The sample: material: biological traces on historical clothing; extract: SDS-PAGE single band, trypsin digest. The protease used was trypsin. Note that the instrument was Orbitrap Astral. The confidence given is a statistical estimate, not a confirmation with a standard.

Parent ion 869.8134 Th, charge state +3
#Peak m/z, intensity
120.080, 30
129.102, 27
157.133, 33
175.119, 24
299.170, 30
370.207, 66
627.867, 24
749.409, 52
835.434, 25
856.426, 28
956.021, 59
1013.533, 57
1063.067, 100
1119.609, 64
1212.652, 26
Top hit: ALNAIVDLKGDNEDQNVGIALLRR
Match confidence: 0.90
Formula: C111H191N35O37
Mass error: +1.7 ppm
Backbone bonds with an ion: 9 of 23
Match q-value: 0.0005
Measured neutral mass: 2606.418 Da
Stretches of unproven order: A1-N3, L8-K9, G10-D11, N12-E13, D14-R23
Fragment annotation: y1 (175.119); y11++ (627.867); y13++ (749.409); y15++ (835.434); y17++ (956.021); y18++ (1013.533); y19++ (1063.067); y20++ (1119.609); b3 (299.170); b4 (370.207); a2 (157.133)